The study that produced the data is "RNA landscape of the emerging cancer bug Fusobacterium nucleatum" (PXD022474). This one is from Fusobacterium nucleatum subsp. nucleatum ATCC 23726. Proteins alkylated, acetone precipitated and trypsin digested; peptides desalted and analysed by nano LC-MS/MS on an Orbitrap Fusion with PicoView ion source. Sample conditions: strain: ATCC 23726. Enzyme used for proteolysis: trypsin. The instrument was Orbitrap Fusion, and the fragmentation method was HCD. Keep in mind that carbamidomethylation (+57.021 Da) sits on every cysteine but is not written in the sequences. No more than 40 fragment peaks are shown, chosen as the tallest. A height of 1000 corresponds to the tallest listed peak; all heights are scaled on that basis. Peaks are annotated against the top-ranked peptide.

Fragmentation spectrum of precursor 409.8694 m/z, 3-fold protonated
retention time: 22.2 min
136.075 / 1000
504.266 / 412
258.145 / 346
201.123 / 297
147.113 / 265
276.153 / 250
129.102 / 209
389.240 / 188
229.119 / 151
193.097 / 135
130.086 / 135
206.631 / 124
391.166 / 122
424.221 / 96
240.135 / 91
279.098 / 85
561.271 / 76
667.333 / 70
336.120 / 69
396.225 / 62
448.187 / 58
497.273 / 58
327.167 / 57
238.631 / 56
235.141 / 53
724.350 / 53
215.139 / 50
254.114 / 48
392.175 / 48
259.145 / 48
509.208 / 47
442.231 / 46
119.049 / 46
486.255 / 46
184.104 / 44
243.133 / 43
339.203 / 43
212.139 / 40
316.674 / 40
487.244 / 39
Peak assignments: 136.075 (immonium Y); 504.266 (y4); 258.145 (y2-H2O); 201.123 (internal-DL-CO); 147.113 (y1); 276.153 (y2); 129.102 (y1-H2O); 389.240 (y3); 229.119 (internal-DL); 130.086 (y1-NH3); 391.166 (b3); 279.098 (internal-YD); 561.271 (b5); 667.333 (y5); 336.120 (internal-GYD); 497.273 (b5-CH4SO); 327.167 (b3-CH4SO); 724.350 (y6); 215.139 (internal-LE-CO); 486.255 (y4-H2O); 243.133 (internal-LE); 212.139 (b2-CH4SO); 487.244 (y4-NH3)
ID: M(+15.99)KDLGYDLEK 0.99
Calculated monoisotopic mass: 1226.5853 Da
Mass error: +0.9 ppm
Explained intensity: 79%
Protein match: DNA-directed RNA polymerase subunit alpha (rpoA, Q8RE44)
Location: 312-321
Neutral mass: 1226.586 Da